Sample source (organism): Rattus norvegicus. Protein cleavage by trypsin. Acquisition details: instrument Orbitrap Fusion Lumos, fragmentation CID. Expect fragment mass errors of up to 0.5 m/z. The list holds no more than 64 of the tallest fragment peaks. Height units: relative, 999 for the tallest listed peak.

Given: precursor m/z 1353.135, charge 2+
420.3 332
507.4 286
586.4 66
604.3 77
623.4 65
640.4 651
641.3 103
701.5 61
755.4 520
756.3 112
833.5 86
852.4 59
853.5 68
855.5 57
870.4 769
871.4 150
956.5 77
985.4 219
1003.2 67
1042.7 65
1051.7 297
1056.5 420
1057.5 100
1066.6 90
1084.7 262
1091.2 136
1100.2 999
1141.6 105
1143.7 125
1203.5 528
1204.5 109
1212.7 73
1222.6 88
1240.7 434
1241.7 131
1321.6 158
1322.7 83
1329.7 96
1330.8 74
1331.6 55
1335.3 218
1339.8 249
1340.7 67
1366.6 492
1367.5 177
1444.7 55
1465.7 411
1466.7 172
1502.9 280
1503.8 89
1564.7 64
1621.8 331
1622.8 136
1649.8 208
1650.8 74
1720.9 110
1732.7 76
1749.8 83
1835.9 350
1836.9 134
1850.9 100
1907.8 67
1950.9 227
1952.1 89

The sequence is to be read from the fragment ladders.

At charge 2+, a precursor m/z of 1353.135 gives a neutral mass of 2704.255 Da.

y series | from C-terminus | start H2O + H+ (19.018):
y 640.4: +621.4 = a stretch that the mass alone does not identify
y 755.4: +115.0 = D
y 870.4: +115.0 = D
y 985.4: +115.0 = D
y 1056.5: +71.1 = A
y 1203.5: +147.0 = F
y 1366.6: +163.1 = Y
y 1465.7: +99.1 = V
y 1564.7: +99.0 = V
y 1621.8: +57.1 = G
y 1749.8: +128.0 = Q
y 1850.9: +101.1 = T
y 1907.8: +56.9 = G
From the final y ion to the whole peptide (MH+): 797.5 = a stretch that the mass alone does not identify

b ladder, read from the N-terminal end, beginning with a proton (1.007):
b1 420.3: +419.3 = D with the terminal +304.21
b2 507.4: +87.1 = S
b3 604.3: +96.9 = P
b4 701.5: +97.2 = P
b6 855.5: +154.0 = maybe G + P; order not shown
b7 956.5: +101.0 = T
b8 1084.7: +128.2 = Q
b9 1141.6: +56.9 = G
b10 1240.7: +99.1 = V
b11 1339.8: +99.1 = V
b12 1502.9: +163.1 = Y
b13 1649.8: +146.9 = F
b14 1720.9: +71.1 = A
b15 1835.9: +115.0 = D
b16 1950.9: +115.0 = D

Between the cleavages of b 701.5 and y 1907.8, by the precursor mass: 97.0 = P

Sequence with mass gaps: [TMTpro]-DSPPPGTQGVVYFADDD[gap 621.4].

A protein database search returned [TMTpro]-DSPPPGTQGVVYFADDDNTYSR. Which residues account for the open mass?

NTYSR accounts for the 621.4 gap (calc. 621.287).
The peptide's calculated mass is 2704.258 Da.

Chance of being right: 99%
Marked peaks: 640.4 = y5; 755.4 = y6; 870.4 = y7; 985.4 = y8; 1056.5 = y9; 1203.5 = y10; 1366.6 = y11; 1465.7 = y12; 1564.7 = y13; 1621.8 = y14; 1749.8 = y15; 1850.9 = y16; 1907.8 = y17; 1003.2 = y18++; 1051.7 = y19++; 1100.2 = y20++; 1143.7 = y21++; 420.3 = b1; 507.4 = b2; 604.3 = b3; 701.5 = b4; 855.5 = b6; 956.5 = b7; 1084.7 = b8; 1141.6 = b9; 1240.7 = b10; 1339.8 = b11; 1502.9 = b12; 1649.8 = b13; 1720.9 = b14; 1835.9 = b15; 1950.9 = b16; 623.4 = y5-NH3; 852.4 = y7-H2O; 853.5 = y7-NH3; 1732.7 = y15-NH3; 1042.7 = y19-H2O++; 1091.2 = y20-H2O++; 586.4 = b3-H2O; 1066.6 = b8-H2O; 1212.7 = a10; 641.3 = y5 iso1; 756.3 = y6 iso1; 871.4 = y7 iso1; 1057.5 = y9 iso1; 1204.5 = y10 iso1; 1241.7 = b10 iso1; 1340.7 = b11 iso1; 1367.5 = y11 iso1; 1466.7 = y12 iso1; 1503.8 = b12 iso1; 1622.8 = y14 iso1; 1650.8 = b13 iso1; 1836.9 = b15 iso1